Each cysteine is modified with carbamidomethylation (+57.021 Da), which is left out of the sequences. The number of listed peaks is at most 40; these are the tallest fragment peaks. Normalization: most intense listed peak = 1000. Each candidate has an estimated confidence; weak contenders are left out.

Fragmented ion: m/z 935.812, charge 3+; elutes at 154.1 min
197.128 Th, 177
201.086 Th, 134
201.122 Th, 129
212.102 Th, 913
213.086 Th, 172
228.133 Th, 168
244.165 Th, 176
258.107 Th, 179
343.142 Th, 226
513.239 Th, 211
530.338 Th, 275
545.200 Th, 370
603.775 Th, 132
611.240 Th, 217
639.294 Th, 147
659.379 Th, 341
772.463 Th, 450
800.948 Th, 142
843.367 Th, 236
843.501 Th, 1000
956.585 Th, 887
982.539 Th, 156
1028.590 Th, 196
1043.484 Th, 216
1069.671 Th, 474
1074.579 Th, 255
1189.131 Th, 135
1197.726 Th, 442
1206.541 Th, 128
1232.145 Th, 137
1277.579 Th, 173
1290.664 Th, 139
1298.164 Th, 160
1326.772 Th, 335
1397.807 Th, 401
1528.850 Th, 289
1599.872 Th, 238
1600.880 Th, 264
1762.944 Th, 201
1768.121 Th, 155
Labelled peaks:
- 201.086: internal AE
- 201.122: internal SL
- 212.102: b2
- 258.107: internal EQ
- 343.142: b3
- 530.338: y4
- 545.200: b5
- 659.379: y5
- 772.463: y6
- 843.367: b8
- 843.501: y7
- 956.585: y8
- 1043.484: b10
- 1069.671: y9
- 1074.579: y19(2+)
- 1197.726: y10
- 1206.541: b11
- 1232.145: y22(2+)
- 1277.579: b12
- 1326.772: y11
- 1397.807: y12
- 1528.850: y13
- 1599.872: y14
- 1600.880: y14 iso1
- 1762.944: y15
Shortlist:
1) PNMSDLGQSLYAMAEQLIALENRLK (prob. 0.99)
PTMs: none | Elemental formula: C121H201N33O39S2 | Theoretical neutral mass: 2804.4201 Da | Matched intensity: 78% | Cleavages seen: 17 of 24 | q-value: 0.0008 | Protein's organism: Sparus aurata | Neutral mass: 2804.414 Da | Stretches of unproven order: P1-N2, S4-D5, G7-Q8, S9-L10, N22-K25

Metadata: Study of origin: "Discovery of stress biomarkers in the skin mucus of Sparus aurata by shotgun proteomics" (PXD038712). The biological material was derived from Sparus aurata. Conditions of this sample: material: skin mucus; treatment: hypoxia. Proteolysis: trypsin. Instrument for these spectra: Q Exactive.